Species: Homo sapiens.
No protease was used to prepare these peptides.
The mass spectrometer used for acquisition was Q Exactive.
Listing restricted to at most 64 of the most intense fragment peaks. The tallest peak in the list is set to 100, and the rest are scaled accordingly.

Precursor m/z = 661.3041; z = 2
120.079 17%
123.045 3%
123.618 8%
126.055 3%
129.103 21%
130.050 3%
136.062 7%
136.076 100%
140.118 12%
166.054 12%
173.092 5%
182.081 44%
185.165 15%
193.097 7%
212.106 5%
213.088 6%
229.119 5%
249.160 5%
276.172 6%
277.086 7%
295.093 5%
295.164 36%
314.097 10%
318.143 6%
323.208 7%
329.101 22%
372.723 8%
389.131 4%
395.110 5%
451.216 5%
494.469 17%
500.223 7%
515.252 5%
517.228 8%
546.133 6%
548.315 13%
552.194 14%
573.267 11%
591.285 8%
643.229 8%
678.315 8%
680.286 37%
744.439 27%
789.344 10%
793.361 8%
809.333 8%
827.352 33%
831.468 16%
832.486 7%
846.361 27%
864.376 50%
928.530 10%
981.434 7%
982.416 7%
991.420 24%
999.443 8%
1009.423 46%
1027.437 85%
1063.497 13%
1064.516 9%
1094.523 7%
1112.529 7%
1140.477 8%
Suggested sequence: EAFKDSEGYIY
ID confidence: 0.99
Mods: none
Calculated mass: 1320.5874 Da
Precursor mass error: +4.7 ppm
Matched intensity: 49%
Cleavages seen: 7 of 10
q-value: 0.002
Source protein: Aminoacylase-1 (ACY1, Q03154)
Peak annotations:
immonium F	120.079
immonium Y	136.076
a2	173.092
y1	182.081
int(FK)	276.172
y2	295.164
int(DSEG)	389.131
y4	515.252
b5-H2O	573.267
b5	591.285
b6	678.315
b7-H2O	789.344
y7	846.361
b8	864.376
a9	999.443
b9-H2O	1009.423
b9	1027.437